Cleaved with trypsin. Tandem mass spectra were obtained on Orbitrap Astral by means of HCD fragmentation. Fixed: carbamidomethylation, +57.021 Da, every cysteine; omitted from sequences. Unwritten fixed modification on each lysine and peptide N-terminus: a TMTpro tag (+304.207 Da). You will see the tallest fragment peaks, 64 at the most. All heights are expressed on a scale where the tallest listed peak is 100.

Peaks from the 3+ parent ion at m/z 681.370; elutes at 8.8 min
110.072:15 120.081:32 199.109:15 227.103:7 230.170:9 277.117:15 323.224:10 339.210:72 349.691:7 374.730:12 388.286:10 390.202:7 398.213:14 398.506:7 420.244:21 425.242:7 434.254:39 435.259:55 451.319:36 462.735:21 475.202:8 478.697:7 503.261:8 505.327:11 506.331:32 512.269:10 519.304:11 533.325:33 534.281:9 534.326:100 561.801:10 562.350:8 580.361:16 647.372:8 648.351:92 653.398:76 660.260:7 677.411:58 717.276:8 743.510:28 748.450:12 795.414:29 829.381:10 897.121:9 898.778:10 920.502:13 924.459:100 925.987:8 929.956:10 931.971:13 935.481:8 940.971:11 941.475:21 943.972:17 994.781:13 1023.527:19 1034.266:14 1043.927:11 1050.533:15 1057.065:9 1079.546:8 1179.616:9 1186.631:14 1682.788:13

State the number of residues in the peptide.
13 amino acid residues.

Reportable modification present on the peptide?
Modifications to report: none.

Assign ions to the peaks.
y1 at 451.319, y2 at 580.361, y3 at 677.411, y3^2 at 339.210, y4 at 748.450, y4^2 at 374.730, y6 at 920.502, b1 at 420.244, b2 at 519.304, b3 at 648.351, b4 at 795.414, b5 at 924.459, b6 at 1023.527, b8 at 1179.616, y2-H2O at 562.350, int. PE-CO at 199.109, int. PE at 227.103, int. EF at 277.117, imm. F at 120.081

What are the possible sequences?
DVEFEVVGDAPEK
P(correct): 0.99
Next best: -

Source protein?
SUMO-activating enzyme subunit 2 (UBA2, Q9UBT2), residues 541 to 553.